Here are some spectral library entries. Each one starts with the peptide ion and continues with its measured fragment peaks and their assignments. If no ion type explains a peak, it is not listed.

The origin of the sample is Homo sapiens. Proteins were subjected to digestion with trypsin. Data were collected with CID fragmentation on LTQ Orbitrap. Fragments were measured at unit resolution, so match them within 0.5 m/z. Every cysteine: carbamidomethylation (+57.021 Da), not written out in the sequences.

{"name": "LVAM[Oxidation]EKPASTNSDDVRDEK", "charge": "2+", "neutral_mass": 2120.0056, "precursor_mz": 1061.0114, "peaks": {"628.5": [60, "y5-H2O"], "646.5": [403, "y5"], "647.5": [59, "y5 M+1"], "688.5": [58, "b6"], "761.5": [352, "y6"], "762.4": [86, "y6 M+1"], "923.8": [1000, "b17++"], "988.2": [336, "b18++"], "1052.2": [309, "precursor-H2O++"], "1158.5": [61, "b11"], "1265.8": [79, "y11"], "1360.5": [287, "b13"], "1361.7": [115, "b13 M+1"], "1415.6": [108, "y13-H2O"], "1416.8": [120, "y13-NH3"], "1433.7": [492, "y13"], "1434.7": [244, "y13 M+1"], "1475.7": [333, "b14"], "1476.8": [139, "b14 M+1"], "1561.8": [98, "y14"]}}
Certainty: 0.99

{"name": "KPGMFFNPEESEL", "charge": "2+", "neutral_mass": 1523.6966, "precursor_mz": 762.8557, "peaks": {"243.1": [27, "y2-H2O"], "414.3": [64, "b4"], "561.3": [34, "b5"], "580.5": [96, "b10-H2O++"], "589.3": [86, "b10++ or y5-NH3"], "624.0": [111, "b11-H2O++"], "632.9": [105, "b11++"], "685.4": [54, "y6-H2O"], "688.5": [739, "b12-H2O++"], "697.4": [1000, "b12++"], "703.4": [392, "y6"], "704.4": [25, "y6 M+1"], "708.4": [192, "b6"], "754.0": [55, "precursor-H2O++"], "805.4": [44, "b7-NH3"], "817.4": [72, "y7"], "822.5": [483, "b7"], "823.5": [35, "b7 M+1"], "1020.5": [56, "a9"], "1048.6": [214, "b9"], "1049.5": [133, "b9 M+1"], "1111.5": [56, "y9"], "1177.6": [564, "b10"], "1178.6": [34, "b10 M+1"], "1246.7": [41, "b11-H2O"], "1247.5": [88, "b11-NH3"], "1264.6": [315, "b11"], "1265.5": [216, "b11 M+1"], "1299.5": [57, "y11"], "1378.6": [69, "y12-H2O"]}}
Certainty: 0.99

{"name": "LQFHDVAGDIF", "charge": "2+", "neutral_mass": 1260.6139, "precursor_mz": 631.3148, "peaks": {"483.3": [80, "b9-H2O++"], "492.4": [343, "b9++"], "522.4": [44, "y5"], "548.8": [1000, "b10++"], "565.8": [44, "y10-H2O++"], "613.4": [83, "a5"], "621.5": [35, "y6"], "622.4": [111, "precursor-H2O++"], "740.4": [132, "b6"], "811.5": [157, "b7"], "855.5": [43, "y8-H2O"], "868.7": [47, "b8"], "965.6": [50, "b9-H2O"], "983.5": [556, "b9"], "984.5": [15, "b9 M+1"], "1020.5": [48, "y9"], "1096.6": [212, "b10"], "1097.6": [22, "b10 M+1"]}}
Certainty: 0.99